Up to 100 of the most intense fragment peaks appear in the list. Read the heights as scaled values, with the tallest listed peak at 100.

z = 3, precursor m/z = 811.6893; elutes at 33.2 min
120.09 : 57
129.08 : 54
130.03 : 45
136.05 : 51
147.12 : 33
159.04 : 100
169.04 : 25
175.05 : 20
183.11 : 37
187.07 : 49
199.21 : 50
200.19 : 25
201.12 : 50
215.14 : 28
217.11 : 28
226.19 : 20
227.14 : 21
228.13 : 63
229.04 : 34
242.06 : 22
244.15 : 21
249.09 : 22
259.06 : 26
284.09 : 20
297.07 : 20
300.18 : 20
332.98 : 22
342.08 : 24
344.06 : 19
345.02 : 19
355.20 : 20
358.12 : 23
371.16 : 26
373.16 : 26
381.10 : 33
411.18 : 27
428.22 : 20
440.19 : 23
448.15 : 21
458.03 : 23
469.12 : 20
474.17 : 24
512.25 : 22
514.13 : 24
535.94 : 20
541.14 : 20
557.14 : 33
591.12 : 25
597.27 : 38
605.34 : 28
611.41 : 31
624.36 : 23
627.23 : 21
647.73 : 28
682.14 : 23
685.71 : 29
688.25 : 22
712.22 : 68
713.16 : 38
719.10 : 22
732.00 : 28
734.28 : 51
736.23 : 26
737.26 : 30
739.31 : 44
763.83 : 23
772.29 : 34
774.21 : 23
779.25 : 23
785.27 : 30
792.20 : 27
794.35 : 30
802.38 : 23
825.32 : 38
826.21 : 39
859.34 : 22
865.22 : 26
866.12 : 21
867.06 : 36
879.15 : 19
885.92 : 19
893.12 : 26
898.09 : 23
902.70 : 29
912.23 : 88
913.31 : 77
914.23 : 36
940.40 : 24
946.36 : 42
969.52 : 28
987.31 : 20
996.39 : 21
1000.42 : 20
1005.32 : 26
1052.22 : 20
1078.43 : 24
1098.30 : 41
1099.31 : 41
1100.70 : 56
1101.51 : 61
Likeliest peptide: EFGC(cam)DGAQVEEIWSLDSESFK - almost certain
PTMs: carbamidomethylation on C4 | Bond coverage: 9 of 20 | Species: Drosophila melanogaster | Precursor neutral mass: 2432.046 Da | Order not fixed by the main ion series: E1-A7, V9-I12, S17-E18, S19-F20
Annotated peaks: 120.09: imm F; 129.08: y1-H2O; 147.12: y1; 159.04: imm W; 249.09: a2; 259.06: b2-H2O; 381.10: y3; 591.12: b5-H2O; 597.27: y5; 712.22: y6; 713.16: y6 M+1; 719.10: b7-H2O; 737.26: b7; 785.27: y13²⁺; 825.32: y7; 865.22: b8; 912.23: y8; 1098.30: y9

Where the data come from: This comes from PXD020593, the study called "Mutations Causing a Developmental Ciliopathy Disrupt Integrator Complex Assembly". Species in the dataset: Drosophila melanogaster and Homo sapiens. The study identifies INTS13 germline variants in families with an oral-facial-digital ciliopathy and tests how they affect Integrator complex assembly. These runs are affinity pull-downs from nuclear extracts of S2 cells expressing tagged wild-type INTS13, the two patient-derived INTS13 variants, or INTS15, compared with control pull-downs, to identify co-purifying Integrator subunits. Sample details: strain: S2. Digested with trypsin. The instrument used was Orbitrap Fusion. Fragment masses are of low resolution, good to about 0.5 m/z.